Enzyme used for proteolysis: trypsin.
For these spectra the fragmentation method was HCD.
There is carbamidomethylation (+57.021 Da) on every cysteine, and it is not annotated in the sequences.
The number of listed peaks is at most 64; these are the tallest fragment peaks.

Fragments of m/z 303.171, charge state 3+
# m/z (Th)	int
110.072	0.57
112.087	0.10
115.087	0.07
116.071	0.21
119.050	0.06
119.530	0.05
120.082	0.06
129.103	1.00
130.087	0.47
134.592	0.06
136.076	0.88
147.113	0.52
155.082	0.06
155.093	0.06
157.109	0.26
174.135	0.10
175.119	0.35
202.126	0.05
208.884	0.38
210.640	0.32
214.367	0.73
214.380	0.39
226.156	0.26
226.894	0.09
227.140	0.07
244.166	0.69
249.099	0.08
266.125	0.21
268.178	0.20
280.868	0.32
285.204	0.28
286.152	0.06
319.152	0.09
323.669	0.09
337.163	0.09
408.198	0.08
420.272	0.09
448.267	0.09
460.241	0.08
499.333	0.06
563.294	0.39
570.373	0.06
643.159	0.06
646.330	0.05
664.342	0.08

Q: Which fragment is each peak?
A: 147.11: y1 +K, 244.17: y2 +P, 460.24: y4 +DT, 285.20: b2 +RK, 448.27: b3 +Y, 563.29: b4 +D, 664.34: b5 +T, 129.10: y1-H2O, 130.09: y1-NH3, 226.16: y2-H2O, 227.14: y2-NH3, 268.18: b2-NH3, 134.59: b2-NH3^2, 646.33: b5-H2O, 323.67: b5-H2O^2, 420.27: a3, 112.09: imm. R-NH3, 136.08: imm. Y

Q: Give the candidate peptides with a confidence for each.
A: {"RKYDTPK": "firm, 99%"}

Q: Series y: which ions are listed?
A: y1, y2 and y4.

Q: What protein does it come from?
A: Translocon-associated protein subunit beta (SSR2, P43308, Homo sapiens), residues 173 to 179.

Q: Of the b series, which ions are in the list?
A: b2, b3, b4 and b5.